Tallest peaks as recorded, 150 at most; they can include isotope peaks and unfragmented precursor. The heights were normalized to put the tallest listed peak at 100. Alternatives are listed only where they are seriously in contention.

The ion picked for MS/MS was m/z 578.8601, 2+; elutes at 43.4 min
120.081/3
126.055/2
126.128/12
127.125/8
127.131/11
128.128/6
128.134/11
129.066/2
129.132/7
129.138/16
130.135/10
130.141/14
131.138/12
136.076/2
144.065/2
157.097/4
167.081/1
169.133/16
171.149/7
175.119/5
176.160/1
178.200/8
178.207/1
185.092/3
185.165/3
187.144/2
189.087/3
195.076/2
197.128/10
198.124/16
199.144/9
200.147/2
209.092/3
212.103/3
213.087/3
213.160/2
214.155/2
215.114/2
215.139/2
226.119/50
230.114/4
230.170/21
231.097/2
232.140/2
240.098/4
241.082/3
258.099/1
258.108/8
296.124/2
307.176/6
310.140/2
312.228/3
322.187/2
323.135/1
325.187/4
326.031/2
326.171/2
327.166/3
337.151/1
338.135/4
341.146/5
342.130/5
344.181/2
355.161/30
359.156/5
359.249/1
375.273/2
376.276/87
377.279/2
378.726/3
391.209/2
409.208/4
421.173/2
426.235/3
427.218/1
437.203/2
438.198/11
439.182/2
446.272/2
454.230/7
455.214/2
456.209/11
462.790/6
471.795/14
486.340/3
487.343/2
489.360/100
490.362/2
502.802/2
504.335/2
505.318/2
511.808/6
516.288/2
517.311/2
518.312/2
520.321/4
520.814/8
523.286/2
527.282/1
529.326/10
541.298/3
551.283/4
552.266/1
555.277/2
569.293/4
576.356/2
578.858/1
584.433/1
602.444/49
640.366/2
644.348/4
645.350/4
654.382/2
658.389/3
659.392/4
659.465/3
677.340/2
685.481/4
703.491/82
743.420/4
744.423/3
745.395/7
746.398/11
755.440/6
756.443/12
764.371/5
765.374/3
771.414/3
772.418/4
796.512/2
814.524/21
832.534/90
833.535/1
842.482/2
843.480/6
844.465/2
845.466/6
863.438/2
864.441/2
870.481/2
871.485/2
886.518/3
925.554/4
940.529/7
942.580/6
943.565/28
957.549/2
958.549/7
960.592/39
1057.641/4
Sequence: VPQETLLK(+229.16) - near certain, 99%
Molecular formula: C50[13C]4H94N11[15N]O15
Theoretical neutral mass: 1155.7066 Da
Mass error: -0.8 ppm
Explained intensity: 75%
Cleavages seen: 7 of 7
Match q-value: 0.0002
From protein: Selenide, water dikinase 2 (Sephs2, P97364)
Order not shown by the fragments: none
Identified fragments: y1 = 376.276, y2 = 489.360, y3 = 602.444, y4 = 703.491, y5 = 832.534, y6 = 960.592, y7 = 1057.641, y7^2 = 529.326, b2 = 197.128, b3 = 325.187, b4 = 454.230, b5 = 555.277, y1-17 = 359.249, y3-18 = 584.433, y4-18 = 685.481, y5-18 = 814.524, y6-18 = 942.580, y6-17 = 943.565, y6-18^2 = 471.795, y7-18^2 = 520.321, y7-17^2 = 520.814, b3-18 = 307.176, b4-17 = 437.203, a2 = 169.133, a4 = 426.235, a5 = 527.282, parent^2 = 578.858, internal-TL-28 = 187.144, internal-PQ-28 = 198.124, internal-ET-18 = 213.087, internal-TL = 215.139, internal-PQ = 226.119, internal-QE-28 = 230.114, internal-ET = 231.097, internal-QE-18 = 240.098, internal-QE = 258.108, internal-ETL-18 = 326.171, internal-PQE-18 = 337.151, internal-QET-18 = 341.146, internal-ETL = 344.181, internal-PQE = 355.161, internal-QET = 359.156, internal-PQET = 456.209, internal-PQETL = 569.293, cleaved tag = 230.170, tag reporter = 126.128, tag reporter = 127.125, tag reporter = 127.131, tag reporter = 128.128, tag reporter = 128.134, tag reporter = 129.132, tag reporter = 129.138, tag reporter = 130.135, tag reporter = 130.141, tag reporter = 131.138, y1 iso1 = 377.279, y2 iso1 = 490.362, y5 iso1 = 833.535

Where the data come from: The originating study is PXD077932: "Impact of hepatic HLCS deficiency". Sampled organism(s): Mus musculus. Recorded for this sample: run type: fraction series; material: liver; genotype: Hlcs floxed; time: 24 h fasted; tmt mix: eGFP-injected control and iCre-injected Hlcs liver knockout; fraction: 19. Digest: trypsin. For these measurements the instrument was Orbitrap Fusion Lumos and fragmentation was done by HCD.